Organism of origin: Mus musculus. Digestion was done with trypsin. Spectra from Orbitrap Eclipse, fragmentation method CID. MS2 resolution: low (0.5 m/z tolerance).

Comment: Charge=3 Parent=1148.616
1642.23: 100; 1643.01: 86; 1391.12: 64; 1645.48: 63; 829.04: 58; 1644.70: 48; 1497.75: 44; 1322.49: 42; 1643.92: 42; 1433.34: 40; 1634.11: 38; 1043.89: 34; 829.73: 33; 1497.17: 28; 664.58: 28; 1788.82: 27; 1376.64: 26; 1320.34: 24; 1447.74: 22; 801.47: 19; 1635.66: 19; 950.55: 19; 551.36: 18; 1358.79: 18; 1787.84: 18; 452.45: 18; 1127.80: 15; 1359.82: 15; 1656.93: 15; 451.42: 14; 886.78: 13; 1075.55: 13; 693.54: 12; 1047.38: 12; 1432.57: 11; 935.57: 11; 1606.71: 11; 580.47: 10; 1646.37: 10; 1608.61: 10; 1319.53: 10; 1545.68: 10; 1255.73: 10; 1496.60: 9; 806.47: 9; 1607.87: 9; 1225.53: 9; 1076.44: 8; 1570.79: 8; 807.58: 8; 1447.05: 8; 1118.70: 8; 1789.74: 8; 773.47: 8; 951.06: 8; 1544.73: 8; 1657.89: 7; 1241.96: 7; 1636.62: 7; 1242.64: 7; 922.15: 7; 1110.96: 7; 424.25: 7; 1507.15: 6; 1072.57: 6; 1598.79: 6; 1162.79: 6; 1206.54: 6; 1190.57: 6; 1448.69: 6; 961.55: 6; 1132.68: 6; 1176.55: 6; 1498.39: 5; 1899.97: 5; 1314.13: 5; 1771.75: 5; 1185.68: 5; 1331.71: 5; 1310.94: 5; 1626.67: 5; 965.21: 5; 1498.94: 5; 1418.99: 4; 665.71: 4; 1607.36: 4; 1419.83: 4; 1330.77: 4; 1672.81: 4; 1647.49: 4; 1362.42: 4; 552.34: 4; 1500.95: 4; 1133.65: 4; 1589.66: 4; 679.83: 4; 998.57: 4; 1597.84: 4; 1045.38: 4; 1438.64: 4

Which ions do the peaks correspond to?
451.42 (y(1)), 580.47 (y(2)), 693.54 (y(3)), 806.47 (y(4)), 935.57 (y(5)), 1656.93 (y(8)), 886.78 (y(9)²⁺), 922.15 (y(10)²⁺), 1899.97 (y(11)), 950.55 (y(11)²⁺), 1043.89 (y(12)²⁺), 1322.49 (y(17)²⁺), 1391.12 (y(18)²⁺), 1447.74 (y(19)²⁺), 452.45 (b(1)), 551.36 (b(2)), 664.58 (b(3)), 961.55 (b(5)), 1075.55 (b(6)), 1162.79 (b(7)), 1358.79 (b(9)), 679.83 (b(9)²⁺), 1544.73 (b(10)), 1672.81 (b(12)), 1787.84 (b(13)), 1190.57 (b(15)²⁺), 1319.53 (b(17)²⁺), 1376.64 (b(18)²⁺), 1432.57 (b(19)²⁺), 1497.75 (b(20)²⁺), 424.25 (a(1)), 1330.77 (a(9)), 801.47 (b(4) or b(11)²⁺), 552.34 (b(2) iso1), 665.71 (b(3) iso1), 1076.44 (b(6) iso1), 1359.82 (b(9) iso1), 1657.89 (y(8) iso1)

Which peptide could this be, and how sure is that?
(tmtpro)-FVIHC(cam)NSPVWGADK(tmtpro)C(cam)EELLEK(tmtpro) (99%)